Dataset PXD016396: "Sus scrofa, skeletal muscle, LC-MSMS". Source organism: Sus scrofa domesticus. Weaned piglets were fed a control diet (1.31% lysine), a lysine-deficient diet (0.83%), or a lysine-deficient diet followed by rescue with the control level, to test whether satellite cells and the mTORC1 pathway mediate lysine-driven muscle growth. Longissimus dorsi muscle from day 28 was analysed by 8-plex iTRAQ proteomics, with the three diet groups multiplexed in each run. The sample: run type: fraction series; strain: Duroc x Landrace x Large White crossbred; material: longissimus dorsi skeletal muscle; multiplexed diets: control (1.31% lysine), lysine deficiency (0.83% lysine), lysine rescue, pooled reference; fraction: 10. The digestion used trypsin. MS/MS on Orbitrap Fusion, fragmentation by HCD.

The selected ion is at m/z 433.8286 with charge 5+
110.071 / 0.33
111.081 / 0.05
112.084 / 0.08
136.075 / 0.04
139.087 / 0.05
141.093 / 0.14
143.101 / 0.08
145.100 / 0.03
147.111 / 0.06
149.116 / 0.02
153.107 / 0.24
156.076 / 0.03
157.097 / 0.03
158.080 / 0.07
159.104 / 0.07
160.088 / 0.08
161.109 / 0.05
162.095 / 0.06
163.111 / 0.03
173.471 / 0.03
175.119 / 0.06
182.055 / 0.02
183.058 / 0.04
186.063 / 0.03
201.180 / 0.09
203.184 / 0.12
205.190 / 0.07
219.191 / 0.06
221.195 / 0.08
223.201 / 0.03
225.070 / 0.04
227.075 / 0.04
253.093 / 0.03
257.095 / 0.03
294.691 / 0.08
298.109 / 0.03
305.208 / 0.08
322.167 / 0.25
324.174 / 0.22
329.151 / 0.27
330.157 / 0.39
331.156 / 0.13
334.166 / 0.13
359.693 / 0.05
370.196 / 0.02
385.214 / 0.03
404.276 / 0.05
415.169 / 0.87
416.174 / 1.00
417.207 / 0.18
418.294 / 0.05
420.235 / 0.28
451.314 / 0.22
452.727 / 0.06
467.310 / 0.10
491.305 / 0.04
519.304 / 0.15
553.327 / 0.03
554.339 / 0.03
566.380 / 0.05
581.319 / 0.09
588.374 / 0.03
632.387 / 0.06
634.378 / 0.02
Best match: [iTRAQ8plex]-EFHDAIEC[Carbamidomethyl]TGIHK[iTRAQ8plex]
Assignment confidence: strong
Close rivals: -
Modifications: an iTRAQ 8-plex tag on the N-terminus, carbamidomethylation on C8 and an iTRAQ 8-plex tag on K13; Chemical formula: C81[13C]14H149N25[15N]2O28S; Explained intensity: 15%; Observed mass: 2164.107 Da; Order not fixed by the main ion series: E1-F2, I6-I11
Ions assigned: 451.314 is y1; 588.374 is y2; 294.691 is y2 2+; 581.319 is b2; 359.693 is b3 2+; 417.207 is b4 2+; 452.727 is b5 2+; 553.327 is a2; 110.071 is imm. H